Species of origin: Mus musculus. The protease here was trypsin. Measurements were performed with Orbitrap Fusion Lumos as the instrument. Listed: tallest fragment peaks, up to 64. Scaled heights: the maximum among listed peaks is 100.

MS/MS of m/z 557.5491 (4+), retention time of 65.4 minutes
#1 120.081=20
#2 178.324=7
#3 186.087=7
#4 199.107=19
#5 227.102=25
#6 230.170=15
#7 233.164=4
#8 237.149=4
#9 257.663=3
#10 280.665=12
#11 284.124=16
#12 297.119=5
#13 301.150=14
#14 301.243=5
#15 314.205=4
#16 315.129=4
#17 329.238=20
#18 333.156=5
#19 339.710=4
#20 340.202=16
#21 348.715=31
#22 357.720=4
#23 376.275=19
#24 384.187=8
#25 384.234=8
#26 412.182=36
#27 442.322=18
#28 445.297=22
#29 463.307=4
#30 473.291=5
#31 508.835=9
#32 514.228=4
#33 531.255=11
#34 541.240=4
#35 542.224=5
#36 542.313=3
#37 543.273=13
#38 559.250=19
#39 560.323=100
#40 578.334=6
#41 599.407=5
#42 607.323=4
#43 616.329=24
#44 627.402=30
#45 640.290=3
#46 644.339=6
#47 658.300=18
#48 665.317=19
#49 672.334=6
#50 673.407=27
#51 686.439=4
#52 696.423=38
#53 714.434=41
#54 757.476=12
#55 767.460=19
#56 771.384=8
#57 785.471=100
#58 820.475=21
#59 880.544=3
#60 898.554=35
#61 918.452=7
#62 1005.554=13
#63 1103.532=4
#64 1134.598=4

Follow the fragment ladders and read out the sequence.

For precursor m/z 557.5491 and charge 4+: neutral mass 2226.167 Da.

y series, C-terminal end first, starting from the mass of water plus a proton (19.018):
y1 376.275: +357.257 = K(+229.16)
y2 543.273: +166.998 = S(+79.97)
y3 658.300: +115.027 = D
y4 771.384: +113.084 = L/I
y5 918.452: +147.068 = F
y7 1103.532: +185.080 = possibly A + N, or G + Q
Last y ion to whole peptide (MH+): 1123.64 = residues not identified by this step

Starting from a proton (1.007), the b series reads from the N-terminus:
b1 329.238: +328.231 = V with the terminal +229.16
b2 442.322: +113.084 = L/I
b4 627.402: +185.080 = possibly A + N, or G + Q
b5 714.434: +87.032 = S
b6 785.471: +71.037 = A
b7 898.554: +113.083 = L/I

Between the cleavages of b 898.554 and y 1103.532, by the precursor mass: 226.10 = possibly E + P

So far the sequence reads [TMT6plex]-VL[gap 185.080]SAL[gap 226.10][gap 185.080]FLDS[Phospho]K[TMT6plex], with masses in place of the unread parts. Mass does not tell L from I, so L stands for either.

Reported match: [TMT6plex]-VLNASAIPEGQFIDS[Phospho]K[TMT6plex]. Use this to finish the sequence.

- NA: calculated 185.080, observed 185.080
- PE: calculated 226.095, observed 226.10
- GQ: calculated 185.080, observed 185.080
The whole peptide comes to 2226.170 Da, against 2226.167 measured.

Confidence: very strong, 99%
Ion assignments: y1 = 376.275, y2 = 543.273, y3 = 658.300, y4 = 771.384, y5 = 918.452, y7 = 1103.532, y9(2+) = 665.317, b1 = 329.238, b2 = 442.322, b4 = 627.402, b5 = 714.434, b6 = 785.471, b7 = 898.554, y2-H3PO4 = 445.297, y3-H3PO4 = 560.323, y3-H2O = 640.290, y3-H3PO4(2+) = 280.665, y4-H3PO4 = 673.407, y5-H3PO4 = 820.475, y7-H3PO4 = 1005.554, y8-H3PO4 = 1134.598, y9-H3PO4(2+) = 616.329, b5-H2O = 696.423, b6-H2O = 767.460, b7-H2O = 880.544, a1 = 301.243, a4 = 599.407, a5 = 686.439, a6 = 757.476, NA internal = 186.087, PE-CO internal = 199.107, PE internal = 227.102, PEG internal = 284.124, EGQ-H2O internal = 297.119, EGQ internal = 315.129, GQF internal = 333.156, PEGQ internal = 412.182, PEGQF internal = 559.250, PEGQFI internal = 672.334, immonium F = 120.081, tag ion = 230.170